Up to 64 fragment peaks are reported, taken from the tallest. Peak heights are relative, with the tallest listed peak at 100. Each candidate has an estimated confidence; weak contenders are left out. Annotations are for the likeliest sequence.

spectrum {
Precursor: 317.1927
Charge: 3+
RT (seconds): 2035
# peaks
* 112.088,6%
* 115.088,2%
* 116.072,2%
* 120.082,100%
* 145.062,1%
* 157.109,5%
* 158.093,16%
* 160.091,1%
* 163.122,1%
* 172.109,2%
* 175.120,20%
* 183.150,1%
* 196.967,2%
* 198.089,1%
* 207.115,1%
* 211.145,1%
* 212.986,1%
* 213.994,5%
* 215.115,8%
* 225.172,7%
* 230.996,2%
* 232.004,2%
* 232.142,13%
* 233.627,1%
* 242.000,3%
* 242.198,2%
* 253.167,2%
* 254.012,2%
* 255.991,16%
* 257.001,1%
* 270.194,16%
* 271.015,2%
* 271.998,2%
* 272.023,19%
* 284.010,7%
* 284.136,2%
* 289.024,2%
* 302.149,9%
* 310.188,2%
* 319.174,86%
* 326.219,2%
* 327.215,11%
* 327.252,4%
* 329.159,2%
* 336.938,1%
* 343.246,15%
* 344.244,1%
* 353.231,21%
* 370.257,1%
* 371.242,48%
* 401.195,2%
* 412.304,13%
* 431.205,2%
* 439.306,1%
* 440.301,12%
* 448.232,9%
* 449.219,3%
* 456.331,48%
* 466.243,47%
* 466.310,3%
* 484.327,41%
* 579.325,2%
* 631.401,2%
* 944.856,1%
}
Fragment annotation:
175.120	y1 +R
232.142	y2 +G
319.174	y3 +S
160.091	y3++
466.243	y4 +F
233.627	y4++
579.325	y5 +L
270.194	b2 +RL
371.242	b3 +T
484.327	b4 +L
631.401	b5 +F
157.109	y1-H2O
158.093	y1-NH3
215.115	y2-NH3
302.149	y3-NH3
448.232	y4-H2O
449.219	y4-NH3
253.167	b2-NH3
353.231	b3-H2O
242.198	a2
343.246	a3
456.331	a4
145.062	internal-SG
112.088	immonium R-NH3
120.082	immonium F
Leading candidate: RLTLFSGR (99%)
Formula: C42H72N14O11
Calculated monoisotopic mass: 948.5505 Da
Matched intensity: 78%
Organism: Homo sapiens

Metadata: Organism of origin: Homo sapiens. Digested with trypsin. Fragmentation type: HCD.